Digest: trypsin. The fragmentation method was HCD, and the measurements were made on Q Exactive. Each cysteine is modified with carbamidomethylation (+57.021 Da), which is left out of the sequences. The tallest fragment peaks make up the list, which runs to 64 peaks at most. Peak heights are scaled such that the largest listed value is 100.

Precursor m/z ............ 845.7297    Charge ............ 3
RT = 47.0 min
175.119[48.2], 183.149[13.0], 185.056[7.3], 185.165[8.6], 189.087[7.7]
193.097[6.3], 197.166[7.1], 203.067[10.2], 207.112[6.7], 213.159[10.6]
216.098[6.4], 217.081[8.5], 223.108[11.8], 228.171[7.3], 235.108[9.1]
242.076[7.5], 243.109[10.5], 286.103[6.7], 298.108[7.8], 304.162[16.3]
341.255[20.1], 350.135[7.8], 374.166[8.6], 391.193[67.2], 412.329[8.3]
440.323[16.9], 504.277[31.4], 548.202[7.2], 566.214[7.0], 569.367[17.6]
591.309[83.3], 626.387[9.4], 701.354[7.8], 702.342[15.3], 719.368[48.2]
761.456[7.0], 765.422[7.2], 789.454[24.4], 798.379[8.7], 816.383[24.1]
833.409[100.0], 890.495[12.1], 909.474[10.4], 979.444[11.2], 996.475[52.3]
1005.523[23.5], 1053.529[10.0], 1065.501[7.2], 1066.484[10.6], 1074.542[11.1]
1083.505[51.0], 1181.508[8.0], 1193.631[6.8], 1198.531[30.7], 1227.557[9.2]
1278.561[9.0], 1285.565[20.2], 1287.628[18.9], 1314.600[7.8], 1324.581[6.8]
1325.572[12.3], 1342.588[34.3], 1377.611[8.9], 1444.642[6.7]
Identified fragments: y1 at 175.119; internal-DS-H2O at 185.056; internal-VI-CO at 185.165; internal-ST at 189.087; internal-DS at 203.067; internal-VI at 213.159; internal-QS at 216.098; internal-TD at 217.081; b2 at 228.171; internal-NQ at 243.109; y2 at 304.162; b3 at 341.255; internal-EGY at 350.135; y3-NH3 at 374.166; y3 at 391.193; a4 at 412.329; b4 at 440.323; y4 at 504.277; b5 at 569.367; y5 at 591.309; b6 at 626.387; y6-H2O at 701.354; y6-NH3 at 702.342; y6 at 719.368; a7 at 761.456; b7 at 789.454; y7-NH3 at 816.383; y7 at 833.409; b8 at 890.495; y8-NH3 at 979.444; y8 at 996.475; b9 at 1005.523; y9-H2O at 1065.501; y9-NH3 at 1066.484; b10-H2O at 1074.542; y9 at 1083.505; y10-NH3 at 1181.508; y10 at 1198.531; y11 at 1285.565; y12-H2O at 1324.581; y12 at 1342.588
ID: KVIVEGYTDSTGSDSYNQSLSER (confident)
Error: -3.9 ppm | Bonds covered: 20 of 22 | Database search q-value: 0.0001